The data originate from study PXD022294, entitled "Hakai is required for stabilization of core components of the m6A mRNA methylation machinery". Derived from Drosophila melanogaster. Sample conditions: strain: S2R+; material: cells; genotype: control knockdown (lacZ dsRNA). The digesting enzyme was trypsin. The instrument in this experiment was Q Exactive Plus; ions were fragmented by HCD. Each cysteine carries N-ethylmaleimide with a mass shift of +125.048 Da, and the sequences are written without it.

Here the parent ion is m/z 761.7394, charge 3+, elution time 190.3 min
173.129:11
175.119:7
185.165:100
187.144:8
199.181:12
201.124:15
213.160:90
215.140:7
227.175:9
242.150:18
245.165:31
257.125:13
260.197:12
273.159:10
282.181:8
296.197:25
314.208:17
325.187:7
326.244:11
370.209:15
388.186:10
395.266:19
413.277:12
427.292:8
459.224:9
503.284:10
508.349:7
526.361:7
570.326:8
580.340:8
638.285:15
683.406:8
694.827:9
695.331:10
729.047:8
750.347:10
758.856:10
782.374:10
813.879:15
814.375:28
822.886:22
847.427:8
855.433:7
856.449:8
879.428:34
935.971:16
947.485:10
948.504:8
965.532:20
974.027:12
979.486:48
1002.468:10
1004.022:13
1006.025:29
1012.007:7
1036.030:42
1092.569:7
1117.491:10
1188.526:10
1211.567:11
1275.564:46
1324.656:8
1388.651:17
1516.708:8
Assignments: 185.17 [a2], 213.16 [b2], 979.49 [y17^2], 1275.56 [y11], 1036.03 [y18^2], 879.43 [y15^2], 814.38 [y14-NH3^2], 296.20 [int LLS-H2O], 822.89 [y14^2], 395.27 [b4-H2O], 242.15 [int IQ], 1388.65 [y12], 314.21 [int LLS], 935.97 [y16^2], 813.88 [y14-H2O^2], 201.12 [int LS], 638.29 [y11^2], 370.21 [int IQQ], 257.13 [int QQ], 413.28 [b4], 199.18 [int LL-CO], 260.20 [y2], 1211.57 [y11-CH4SO], 326.24 [b3], 173.13 [int LS-CO], 947.49 [y17-CH4SO^2], 758.86 [y13^2], 1188.53 [y10], 750.35 [y13-NH3^2], 695.33 [y12^2 13C], 1117.49 [y9], 503.28 [y4], 1002.47 [y8], 227.18 [int LL], 694.83 [y12^2], 427.29 [int LLSL], 847.43 [y15-CH4SO^2], 1516.71 [y13], 1324.66 [y12-CH4SO], 508.35 [b5-H2O], 526.36 [b5], 855.43 [y7], 1092.57 [y19^2]
Peptide call: VLLSLIQQISADM(+15.99)TNHNELK
Confidence: firm, 99%
Alternatives: none
Molecular formula: C98H167N27O33S; Theoretical neutral mass: 2282.1940 Da; Share of listed intensity explained: 78%; Cleavages seen: 15 of 19; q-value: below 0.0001; Source protein: Enhancer of mRNA-decapping protein 4 homolog (Ge-1, Q9VKK1); Measured neutral mass: 2282.196 Da; Order not fixed by the main ion series: T14-H16, N17-E18, L19-K20